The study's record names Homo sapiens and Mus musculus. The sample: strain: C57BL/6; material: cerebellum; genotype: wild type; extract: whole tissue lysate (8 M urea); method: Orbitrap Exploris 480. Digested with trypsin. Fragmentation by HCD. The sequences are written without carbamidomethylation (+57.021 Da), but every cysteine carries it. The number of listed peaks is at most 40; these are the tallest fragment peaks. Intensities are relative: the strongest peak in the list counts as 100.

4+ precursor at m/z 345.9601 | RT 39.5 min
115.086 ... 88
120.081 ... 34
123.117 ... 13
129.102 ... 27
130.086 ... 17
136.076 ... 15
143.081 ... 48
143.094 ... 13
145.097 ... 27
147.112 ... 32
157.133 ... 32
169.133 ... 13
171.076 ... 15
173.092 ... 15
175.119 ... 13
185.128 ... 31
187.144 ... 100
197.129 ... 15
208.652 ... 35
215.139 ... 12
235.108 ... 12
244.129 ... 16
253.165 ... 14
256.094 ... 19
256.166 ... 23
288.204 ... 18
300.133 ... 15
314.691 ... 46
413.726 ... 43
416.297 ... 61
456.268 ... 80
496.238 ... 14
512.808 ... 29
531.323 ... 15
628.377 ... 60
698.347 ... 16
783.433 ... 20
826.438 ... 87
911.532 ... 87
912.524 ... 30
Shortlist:
#1 IAATILT[-18.0106]SPDLRK (low)
#2 IAATILTS[-18.0106]PDLRK (very low)
The doubt is over which residue is modified.
Measured neutral mass: 1379.811 Da
Ions assigned, taking the likeliest candidate: int(TI-CO) at 187.144 | int(AA-CO) at 115.086 | y8 at 911.532 | y8²⁺ at 456.268 | y3 at 416.297 | y5 at 628.377 | int(AA) at 143.081 | y5²⁺ at 314.691 | y3²⁺ at 208.652 | y1 at 147.112 | a2 at 157.133 | b2 at 185.128 | y9²⁺ at 512.808 | y1-H2O at 129.102 | int(AT-CO) at 145.097 | b3 at 256.166 | y1-NH3 at 130.086 | int(AAT) at 244.129 | int(LT[-18.0106]) at 197.129 | int(T[-18.0106]S) at 171.076 | int(AT) at 173.092 | y4 at 531.323 | int(LT[-18.0106]-CO) at 169.133 | int(TI) at 215.139